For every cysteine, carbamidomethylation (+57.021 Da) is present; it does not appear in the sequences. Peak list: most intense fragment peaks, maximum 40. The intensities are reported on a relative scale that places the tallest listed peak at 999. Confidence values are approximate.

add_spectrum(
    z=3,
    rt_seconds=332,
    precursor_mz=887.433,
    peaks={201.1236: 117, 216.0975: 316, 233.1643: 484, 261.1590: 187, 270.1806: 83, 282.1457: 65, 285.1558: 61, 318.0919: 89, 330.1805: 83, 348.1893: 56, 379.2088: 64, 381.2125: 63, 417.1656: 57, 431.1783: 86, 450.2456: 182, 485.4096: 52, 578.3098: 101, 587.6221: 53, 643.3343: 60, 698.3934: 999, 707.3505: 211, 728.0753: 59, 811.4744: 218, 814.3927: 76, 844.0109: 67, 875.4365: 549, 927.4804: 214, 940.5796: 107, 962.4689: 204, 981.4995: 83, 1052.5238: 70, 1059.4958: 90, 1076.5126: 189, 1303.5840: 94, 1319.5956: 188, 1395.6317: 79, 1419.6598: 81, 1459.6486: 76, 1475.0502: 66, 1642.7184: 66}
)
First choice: LSDDVQGVLVSQVDENSPAEQAGFR
Conf.: very strong
Elemental formula: C112H178N32O43
Calculated mass: 2659.2726 Da
Matched intensity: 41%
Backbone bonds with an ion: 12 of 24
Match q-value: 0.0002
Protein match: HtrA (htrA, A0A126CNH2)
Taxon: Helicobacter pylori
Residues the ladder does not order: L1-S2, V5-V8, V10-Q12, V13-E15, P18-A19, G23-R25
Fragment annotation: y3 (379.2088), y4 (450.2456), y5 (578.3098), y6 (707.3505), y8 (875.4365), y9 (962.4689), y10 (1076.5126), y13 (1419.6598), b2 (201.1236), b4 (431.1783), b8 (814.3927), b9 (927.4804), y10-NH3 (1059.4958), internal-GVL (270.1806), internal-VQG (285.1558), internal-SDD (318.0919), internal-SDDV (417.1656)

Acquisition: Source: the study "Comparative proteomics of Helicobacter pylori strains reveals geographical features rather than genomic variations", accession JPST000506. The sample: organism: Helicobacter pylori. The proteins were cleaved with trypsin.